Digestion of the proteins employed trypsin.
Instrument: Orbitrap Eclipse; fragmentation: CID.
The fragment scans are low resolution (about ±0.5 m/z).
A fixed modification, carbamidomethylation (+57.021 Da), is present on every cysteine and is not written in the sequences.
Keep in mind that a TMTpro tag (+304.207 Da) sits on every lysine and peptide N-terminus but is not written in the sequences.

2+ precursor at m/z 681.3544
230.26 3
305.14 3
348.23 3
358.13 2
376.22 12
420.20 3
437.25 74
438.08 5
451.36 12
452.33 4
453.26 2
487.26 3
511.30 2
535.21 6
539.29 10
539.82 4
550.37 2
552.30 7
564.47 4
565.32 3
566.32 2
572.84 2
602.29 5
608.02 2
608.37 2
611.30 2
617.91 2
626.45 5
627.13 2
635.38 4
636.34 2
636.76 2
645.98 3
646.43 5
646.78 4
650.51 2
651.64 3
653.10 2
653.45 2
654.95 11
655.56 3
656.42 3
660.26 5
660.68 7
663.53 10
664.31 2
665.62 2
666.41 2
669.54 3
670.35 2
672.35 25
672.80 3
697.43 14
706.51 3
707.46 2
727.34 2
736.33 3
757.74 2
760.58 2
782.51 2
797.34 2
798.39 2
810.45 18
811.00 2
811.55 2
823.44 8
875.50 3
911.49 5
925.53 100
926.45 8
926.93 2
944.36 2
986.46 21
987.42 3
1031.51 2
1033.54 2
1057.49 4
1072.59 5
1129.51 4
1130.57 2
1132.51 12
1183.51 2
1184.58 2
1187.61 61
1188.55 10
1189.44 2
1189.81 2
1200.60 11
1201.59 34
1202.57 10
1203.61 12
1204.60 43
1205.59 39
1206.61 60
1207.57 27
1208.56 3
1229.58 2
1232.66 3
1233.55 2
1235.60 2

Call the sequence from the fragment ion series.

The precursor is at m/z 681.3544, its charge is 2+, and its neutral mass is 1360.694 Da.

Take water plus a proton (19.018) as the start and read the y series from the C-terminus:
y? 437.25: +418.23 = an unresolved gap
y? 552.30: +115.05 = D
y? 736.33: +184.03 = a gap that may be A + L/I, or P + S (this step gives no order)
y? 823.44: +87.11 = S
y? 986.46: +163.02 = Y
MH+ minus the last y ion: 375.24 = A with the terminal +304.21

The b ions, taken from the N-terminus, build up from a proton (1.007):
b1 376.22: +375.21 = A with the terminal +304.21
b2 539.29: +163.07 = Y
b3 626.45: +87.16 = S
b4 697.43: +70.98 = A
b5 810.45: +113.02 = L/I
b6 925.53: +115.08 = D
b7 1072.59: +147.06 = F
b8 1187.61: +115.02 = D
Difference between MH+ less water and the last b ion: 156.08 = R

Record: peptide AYSAIDFDR, matched; mass 1360.695 Da, calculated. Note that the steps do not separate L from I.

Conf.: high
Matched peaks:
- 925.53: b6
- 437.25: y3
- 1187.61: b8
- 672.35: p-H2O^2
- 986.46: y8
- 810.45: b5
- 697.43: b4
- 376.22: b1
- 539.29: b2
- 1188.55: b8 isotope
- 823.44: y7
- 926.45: b6 isotope
- 552.30: y4
- 535.21: y4-NH3
- 438.08: y3 isotope
- 626.45: b3
- 1072.59: b7
- 348.23: a1
- 420.20: y3-NH3
- 987.42: y8 isotope
- 736.33: y6